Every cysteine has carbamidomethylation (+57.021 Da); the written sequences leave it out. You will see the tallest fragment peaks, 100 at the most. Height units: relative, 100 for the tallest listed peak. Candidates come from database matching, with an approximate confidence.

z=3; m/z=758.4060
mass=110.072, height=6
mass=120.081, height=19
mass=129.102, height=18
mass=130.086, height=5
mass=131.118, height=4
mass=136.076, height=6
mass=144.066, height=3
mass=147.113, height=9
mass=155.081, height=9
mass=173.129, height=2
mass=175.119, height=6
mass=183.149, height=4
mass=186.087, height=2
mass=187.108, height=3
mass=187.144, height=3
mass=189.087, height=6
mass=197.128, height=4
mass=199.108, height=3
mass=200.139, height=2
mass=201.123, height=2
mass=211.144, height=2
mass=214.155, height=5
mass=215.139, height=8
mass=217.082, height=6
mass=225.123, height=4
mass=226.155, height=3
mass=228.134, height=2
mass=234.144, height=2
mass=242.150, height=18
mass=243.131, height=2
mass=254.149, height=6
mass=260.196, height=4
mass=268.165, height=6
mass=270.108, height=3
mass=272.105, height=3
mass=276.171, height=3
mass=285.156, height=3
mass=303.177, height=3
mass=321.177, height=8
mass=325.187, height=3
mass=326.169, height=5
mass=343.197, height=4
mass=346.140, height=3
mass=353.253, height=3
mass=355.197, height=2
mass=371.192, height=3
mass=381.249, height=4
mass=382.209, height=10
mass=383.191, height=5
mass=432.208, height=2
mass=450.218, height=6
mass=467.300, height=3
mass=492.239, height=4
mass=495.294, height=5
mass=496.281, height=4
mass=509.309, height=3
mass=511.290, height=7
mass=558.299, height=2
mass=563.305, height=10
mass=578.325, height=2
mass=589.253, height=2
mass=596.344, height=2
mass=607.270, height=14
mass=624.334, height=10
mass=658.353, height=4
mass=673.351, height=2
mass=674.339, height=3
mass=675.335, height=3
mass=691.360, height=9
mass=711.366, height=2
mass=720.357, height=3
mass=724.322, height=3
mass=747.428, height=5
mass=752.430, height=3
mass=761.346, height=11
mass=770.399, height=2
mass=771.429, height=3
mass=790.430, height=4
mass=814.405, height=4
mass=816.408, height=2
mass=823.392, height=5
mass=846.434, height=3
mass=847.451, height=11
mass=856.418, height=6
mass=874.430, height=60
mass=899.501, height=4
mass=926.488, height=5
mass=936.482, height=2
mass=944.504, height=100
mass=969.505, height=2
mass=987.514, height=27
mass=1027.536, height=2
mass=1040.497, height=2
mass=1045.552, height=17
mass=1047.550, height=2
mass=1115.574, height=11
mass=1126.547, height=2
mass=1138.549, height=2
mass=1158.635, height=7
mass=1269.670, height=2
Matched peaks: imm(F) at 120.081; y1-18 at 129.102; y1-17 at 130.086; y1 at 147.113; int PG at 155.081; int LT-28 at 187.144; a2 at 189.087; int LT-18 at 197.128; int TP at 199.108; int VQ-28 at 200.139; int IQ-28 at 214.155; int LT at 215.139; b2 at 217.082; int VQ at 228.134; y2 at 234.144; int IQ at 242.150; int PGV at 254.149; int PGL at 268.165; int DPG at 270.108; int FK at 276.171; int GVQ at 285.156; y3 at 321.177; int QLT-18 at 325.187; int QLT at 343.197; b3-18 at 346.140; int TPGV at 355.197; int QLE at 371.192; int PGLI at 381.249; int PGVQ at 382.209; int DPGL at 383.191; y4-18 at 432.208; y4 at 450.218; int PGVQL at 495.294; int PGLIQ at 509.309; y5 at 563.305; b5 at 607.270; int PGVQLE at 624.334; y6-18 at 673.351; y6-17 at 674.339; y6 at 691.360; b7 at 761.346; y7 at 790.430; a8 at 846.434; y8 at 847.451; b8-18 at 856.418; b8 at 874.430; y9-18 at 926.488; y9 at 944.504; b9-18 at 969.505; b9 at 987.514; y10-18 at 1027.536; y10 at 1045.552; b10 at 1115.574; y11 at 1158.635; y12-17 at 1269.670
Best match: DTFKDPGLIQLTPGVQLESSK
Confidence: very high, 99%
Mods: none
Chemical formula: C101H165N25O34
Calculated monoisotopic mass: 2272.1951 Da
Precursor mass error: +0.5 ppm
Intensity explained: 78%
Backbone bonds with an ion: 16 of 20
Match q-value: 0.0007
Observed mass: 2272.196 Da
Order taken from the database: D1-T2, F3-D5, P6-G7

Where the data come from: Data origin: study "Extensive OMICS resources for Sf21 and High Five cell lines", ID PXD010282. Species listed for the study: Spodoptera frugiperda and Trichoplusia ni. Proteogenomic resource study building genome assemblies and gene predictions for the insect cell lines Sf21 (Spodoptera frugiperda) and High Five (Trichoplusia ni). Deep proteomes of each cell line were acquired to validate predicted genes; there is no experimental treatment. Experimental condition: strain: Sf21; material: cells; extract: tryptic peptides, high pH reversed-phase prefractionated; method: MaxQuant Andromeda peak list, HCD FTMS. The proteins underwent trypsin digestion. The software merged each recognised isotope cluster into one peak at charge 1.